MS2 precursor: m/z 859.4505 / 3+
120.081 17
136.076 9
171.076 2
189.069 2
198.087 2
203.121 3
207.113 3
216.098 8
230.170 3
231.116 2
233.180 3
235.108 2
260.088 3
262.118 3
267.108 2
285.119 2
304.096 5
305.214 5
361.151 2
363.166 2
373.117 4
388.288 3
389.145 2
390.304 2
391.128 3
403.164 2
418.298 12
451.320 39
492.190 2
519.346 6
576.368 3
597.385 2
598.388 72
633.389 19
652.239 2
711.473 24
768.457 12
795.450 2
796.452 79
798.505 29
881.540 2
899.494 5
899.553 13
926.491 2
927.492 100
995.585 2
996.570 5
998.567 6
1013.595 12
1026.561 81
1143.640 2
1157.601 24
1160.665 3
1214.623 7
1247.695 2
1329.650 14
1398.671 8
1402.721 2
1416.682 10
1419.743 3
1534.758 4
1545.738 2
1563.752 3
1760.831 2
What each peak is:
451.320	y(1)
598.388	y(2)
711.473	y(3)
798.505	y(4)
899.553	y(5)
1013.595	y(6)
1160.665	y(7)
1247.695	y(8)
1419.743	y(10)
418.298	b(1)
519.346	b(2)
576.368	b(3)
633.389	b(4)
796.452	b(5)
927.492	b(6)
1026.561	b(7)
1157.601	b(8)
1214.623	b(9)
1329.650	b(10)
1416.682	b(11)
1563.752	b(12)
881.540	y(5)-H2O
995.585	y(6)-H2O
996.570	y(6)-NH3
1143.640	y(7)-NH3
1402.721	y(10)-NH3
1398.671	b(11)-H2O
1545.738	b(12)-H2O
1760.831	b(14)-H2O
390.304	a(1)
768.457	a(5)
899.494	a(6)
998.567	a(7)
189.069	MG internal
198.087	NT-H2O internal
203.121	MV-CO internal
207.113	SF-CO internal
216.098	NT internal
231.116	MV internal
235.108	SF internal
260.088	GDS internal
262.118	FN internal
304.096	MGD internal
363.166	FNT internal
391.128	MGDS internal
403.164	VMGD internal
120.081	F immonium
136.076	Y immonium
305.214	intact tag
Rank 1: (tmtpro)-LTGGYMVMGDSFNTSLFK(tmtpro)
Est. probability: 0.99
Modifications: a TMTpro tag on the N-terminus and a TMTpro tag on K18 | Monoisotopic mass: 2575.3312 Da | Error: -0.6 ppm | Matched intensity: 95% | Bond coverage: 17 of 17 | Taxon: Rattus norvegicus | Order taken from the database: none

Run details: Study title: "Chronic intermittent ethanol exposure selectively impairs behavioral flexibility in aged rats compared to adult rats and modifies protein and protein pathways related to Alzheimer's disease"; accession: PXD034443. Taxonomy: Rattus norvegicus. The digestion used trypsin. Spectra were acquired on Q Exactive HF.